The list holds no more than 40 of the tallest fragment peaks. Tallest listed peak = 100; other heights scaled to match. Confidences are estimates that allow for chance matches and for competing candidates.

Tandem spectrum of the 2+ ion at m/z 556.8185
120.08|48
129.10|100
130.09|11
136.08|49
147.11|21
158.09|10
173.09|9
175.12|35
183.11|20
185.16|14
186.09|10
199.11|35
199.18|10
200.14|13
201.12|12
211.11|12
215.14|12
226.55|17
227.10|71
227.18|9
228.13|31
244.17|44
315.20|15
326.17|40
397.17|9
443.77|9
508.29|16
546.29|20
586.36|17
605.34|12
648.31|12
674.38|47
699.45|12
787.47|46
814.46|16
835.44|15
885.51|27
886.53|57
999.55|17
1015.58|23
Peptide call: INADITGLAPK
Estimated confidence: secure
Chemical formula: C49H85N13O16; Calculated mass: 1111.6237 Da; Mass error: -1.1 ppm; Explained intensity: 34%; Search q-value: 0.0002; Protein match: RND superfamily exporter (Ferpe_1943, H9UEP9); Location: 40-50; Taxon: Fervidobacterium pennivorans; Precursor neutral mass: 1111.622 Da; Order not shown by the fragments: T6-L8
Explained peaks: 129.10 (y1-18), 130.09 (y1-17), 147.11 (y1), 200.14 (a2), 211.11 (b2-17), 228.13 (b2), 244.17 (y2), 315.20 (y3), 397.17 (b4-17), 586.36 (y6), 699.45 (y7), 814.46 (y8), 885.51 (y9), 999.55 (y10)

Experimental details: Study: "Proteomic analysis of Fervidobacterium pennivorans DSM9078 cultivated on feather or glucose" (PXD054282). The specimen is from Fervidobacterium pennivorans DSM 9078. Experimental condition: strain: DSM 9078; genome: CP003260. Protease: trypsin. MS instrument: Orbitrap Exploris 480.